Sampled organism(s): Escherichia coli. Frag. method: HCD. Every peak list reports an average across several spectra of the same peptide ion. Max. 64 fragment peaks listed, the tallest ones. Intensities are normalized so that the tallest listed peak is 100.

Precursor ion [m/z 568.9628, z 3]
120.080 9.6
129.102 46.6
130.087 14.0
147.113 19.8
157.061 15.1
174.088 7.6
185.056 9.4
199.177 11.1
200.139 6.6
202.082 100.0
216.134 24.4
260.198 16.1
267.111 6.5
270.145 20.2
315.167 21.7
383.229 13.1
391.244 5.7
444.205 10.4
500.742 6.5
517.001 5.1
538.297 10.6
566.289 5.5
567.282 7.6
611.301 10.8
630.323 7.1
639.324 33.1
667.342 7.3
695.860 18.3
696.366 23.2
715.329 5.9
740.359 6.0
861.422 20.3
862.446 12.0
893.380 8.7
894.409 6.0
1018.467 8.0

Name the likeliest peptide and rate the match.
SNLLGSSGKGHEFMLK - confident, 99%

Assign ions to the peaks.
b2 at 202.082; y1-H2O at 129.102; y12++ at 639.324; y13++ 13C at 696.366; b3 at 315.167; y7 at 861.422; y1 at 147.113; y13++ at 695.860; y2 at 260.198; y1-NH3 at 130.087; y4 at 538.297; Imm-F at 120.080; b2-NH3 at 185.056; y10++ at 567.282; a2 at 174.088; y5 at 667.342; y12-H2O++ at 630.323; int. HE at 267.111; y3 at 391.244